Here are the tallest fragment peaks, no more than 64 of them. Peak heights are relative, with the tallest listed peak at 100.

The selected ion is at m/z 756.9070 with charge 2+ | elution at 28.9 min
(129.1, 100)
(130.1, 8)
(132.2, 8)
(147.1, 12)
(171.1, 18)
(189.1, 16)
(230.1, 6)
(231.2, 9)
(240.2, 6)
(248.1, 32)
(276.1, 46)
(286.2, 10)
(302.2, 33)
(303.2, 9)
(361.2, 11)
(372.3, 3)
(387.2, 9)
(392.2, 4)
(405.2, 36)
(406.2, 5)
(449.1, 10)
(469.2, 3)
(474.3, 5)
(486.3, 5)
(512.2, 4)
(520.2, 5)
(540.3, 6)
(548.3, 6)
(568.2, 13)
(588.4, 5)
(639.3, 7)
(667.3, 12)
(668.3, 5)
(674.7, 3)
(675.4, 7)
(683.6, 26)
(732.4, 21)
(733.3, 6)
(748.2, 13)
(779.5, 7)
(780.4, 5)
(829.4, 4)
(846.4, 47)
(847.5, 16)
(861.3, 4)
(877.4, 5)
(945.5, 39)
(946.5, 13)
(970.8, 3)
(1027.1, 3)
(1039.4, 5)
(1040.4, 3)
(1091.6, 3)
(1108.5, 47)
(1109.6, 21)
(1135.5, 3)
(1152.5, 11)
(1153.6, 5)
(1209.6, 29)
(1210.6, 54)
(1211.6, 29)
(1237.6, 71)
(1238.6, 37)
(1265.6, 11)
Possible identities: {"FKEYVNGSNLITK": "99%"}
Molecular formula: C69H109N17O21
Theoretical neutral mass: 1511.7984 Da
Intensity explained: 72%
Cleavages seen: 12 of 12
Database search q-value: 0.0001
Species: Mus musculus
Order taken from the database: none
Peaks accounted for:
- 129.1: y1-18
- 1237.6: y11
- 1108.5: y10
- 846.4: y8
- 276.1: b2
- 945.5: y9
- 1238.6: y11 13C
- 405.2: b3
- 248.1: y2 or a2
- 683.6: y12^2
- 1109.6: y10 13C
- 732.4: y7
- 847.5: y8 13C
- 748.2: parent-18^2
- 568.2: b4
- 946.5: y9 13C
- 667.3: b5
- 147.1: y1
- 1152.5: b10
- 361.2: y3
- 1265.6: b11
- 387.2: b3-18
- 231.2: y2-17
- 639.3: a5
- 675.4: y6
- 733.3: y7 13C
- 540.3: a4
- 230.1: y2-18
- 1153.6: b10 13C
- 520.2: b9^2
- 406.2: b3 13C
- 668.3: b5 13C
- 588.4: y5
- 474.3: y4
- 1039.4: b9
- 829.4: y8-17
- 1091.6: y10-17
- 1135.5: b10-17
- 1040.4: b9 13C

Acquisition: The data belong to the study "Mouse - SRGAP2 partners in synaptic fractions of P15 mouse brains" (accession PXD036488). The analysed material came from Mus musculus. Synaptic membranes were prepared by subcellular fractionation and solubilised in CHAPS, then co-immunoprecipitated with antibody cross-linked to protein G magnetic beads. Proteins were digested on the beads with trypsin/LysC and desalted on C18 StageTips. LC-MS/MS was run on an Orbitrap Fusion. Sample conditions: strain: Swiss; material: brain synaptic membrane fraction; time: postnatal day 15; extract: co-immunoprecipitation, on-bead tryptic digest. Proteins were proteolysed with trypsin. Data were collected with HCD fragmentation on Orbitrap Fusion. Fragment masses are of low resolution, good to about 0.5 m/z.